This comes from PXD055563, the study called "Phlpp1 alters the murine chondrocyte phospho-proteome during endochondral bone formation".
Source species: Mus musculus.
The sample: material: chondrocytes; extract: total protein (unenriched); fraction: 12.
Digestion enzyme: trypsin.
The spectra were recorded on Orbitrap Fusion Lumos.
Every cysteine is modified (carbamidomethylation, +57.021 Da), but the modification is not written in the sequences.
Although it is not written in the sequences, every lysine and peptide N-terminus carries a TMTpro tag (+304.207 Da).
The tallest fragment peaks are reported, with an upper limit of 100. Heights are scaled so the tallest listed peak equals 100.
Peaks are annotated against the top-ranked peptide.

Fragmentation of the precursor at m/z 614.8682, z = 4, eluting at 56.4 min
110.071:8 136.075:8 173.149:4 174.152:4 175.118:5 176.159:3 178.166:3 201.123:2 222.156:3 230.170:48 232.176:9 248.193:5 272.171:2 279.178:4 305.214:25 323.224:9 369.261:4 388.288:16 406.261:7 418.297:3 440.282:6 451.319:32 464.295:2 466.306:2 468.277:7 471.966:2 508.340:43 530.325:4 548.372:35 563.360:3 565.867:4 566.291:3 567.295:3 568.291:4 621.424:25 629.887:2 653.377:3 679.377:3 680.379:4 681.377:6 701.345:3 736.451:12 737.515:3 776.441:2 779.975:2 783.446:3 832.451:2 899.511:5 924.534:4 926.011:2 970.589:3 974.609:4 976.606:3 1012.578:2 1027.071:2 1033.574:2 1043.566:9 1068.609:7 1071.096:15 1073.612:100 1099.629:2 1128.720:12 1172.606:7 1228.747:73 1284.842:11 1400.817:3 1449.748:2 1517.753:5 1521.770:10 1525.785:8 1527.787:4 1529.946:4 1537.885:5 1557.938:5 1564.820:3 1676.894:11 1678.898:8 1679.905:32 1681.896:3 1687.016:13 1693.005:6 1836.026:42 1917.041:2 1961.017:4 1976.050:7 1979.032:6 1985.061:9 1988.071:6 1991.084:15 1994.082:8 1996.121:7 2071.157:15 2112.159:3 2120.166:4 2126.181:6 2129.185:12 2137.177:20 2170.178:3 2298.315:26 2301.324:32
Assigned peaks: 451.32 -> y1 +K, 508.34 -> y2 +G, 621.42 -> y3 +L, 736.45 -> y4 +D, 899.51 -> y5 +Y, 1043.57 -> y7 +GS, 1172.61 -> y8 +E, 737.52 -> b1 +K, 369.26 -> b1++, 1284.84 -> b3 +KD, 471.97 -> b4+++ +E, 1557.94 -> b6 +GS, 1836.03 -> b8 +YD, 1529.95 -> a6, 136.08 -> Y immonium, 305.21 -> whole tag
Best match: KKDEGSYDLGK [secure]
Modified residues: only the fixed ones
Calculated mass: 2455.4429 Da
Precursor error: +0.3 ppm
Intensity explained: 23%
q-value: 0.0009
Organism: Mus musculus
Residues whose order the peaks leave open: K2-D3, G5-S6